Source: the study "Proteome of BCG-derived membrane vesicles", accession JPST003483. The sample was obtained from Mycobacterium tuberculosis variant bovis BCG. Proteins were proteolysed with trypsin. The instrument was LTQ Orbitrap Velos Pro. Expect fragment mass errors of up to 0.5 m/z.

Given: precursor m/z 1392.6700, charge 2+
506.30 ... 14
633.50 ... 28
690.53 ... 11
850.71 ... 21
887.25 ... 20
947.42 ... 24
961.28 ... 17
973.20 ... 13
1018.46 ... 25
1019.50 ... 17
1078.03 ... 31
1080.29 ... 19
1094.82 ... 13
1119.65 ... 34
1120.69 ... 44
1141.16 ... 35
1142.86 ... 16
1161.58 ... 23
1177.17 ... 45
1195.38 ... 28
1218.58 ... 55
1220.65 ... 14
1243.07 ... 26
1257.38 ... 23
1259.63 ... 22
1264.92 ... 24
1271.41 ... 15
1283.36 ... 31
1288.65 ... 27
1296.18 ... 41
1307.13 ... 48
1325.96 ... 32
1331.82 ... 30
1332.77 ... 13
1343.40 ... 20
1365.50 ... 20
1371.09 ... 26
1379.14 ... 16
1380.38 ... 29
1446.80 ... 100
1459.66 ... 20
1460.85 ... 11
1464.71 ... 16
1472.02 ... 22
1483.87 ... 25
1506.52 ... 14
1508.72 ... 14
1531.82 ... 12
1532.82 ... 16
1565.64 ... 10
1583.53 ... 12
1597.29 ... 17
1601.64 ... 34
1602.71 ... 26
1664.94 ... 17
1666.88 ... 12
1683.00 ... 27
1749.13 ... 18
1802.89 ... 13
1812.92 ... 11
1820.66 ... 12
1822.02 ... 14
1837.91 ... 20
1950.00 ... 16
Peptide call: ATEYNNAAEAFAAQ[+0.9840]LVTAEQSVEDLK (prob. 0.25); else ATEYNNAAEAFAAQLVTAEQ[+0.9840]SVEDLK (prob. 0.25); else ATEYNNAAEAFAAQLVTAEQSVEDLK picked at isotope +1 (prob. 0.20); else something else (prob. 0.30)
Precursor neutral mass: 2783.325 Da
Marked peaks under the best match: 947.42 [y8], 1018.46 [y9], 1019.50 [y9 iso1], 1119.65 [y10], 1218.58 [y11], 1531.82 [y14], 1802.89 [y17-H2O], 1837.91 [b18], 1950.00 [y18]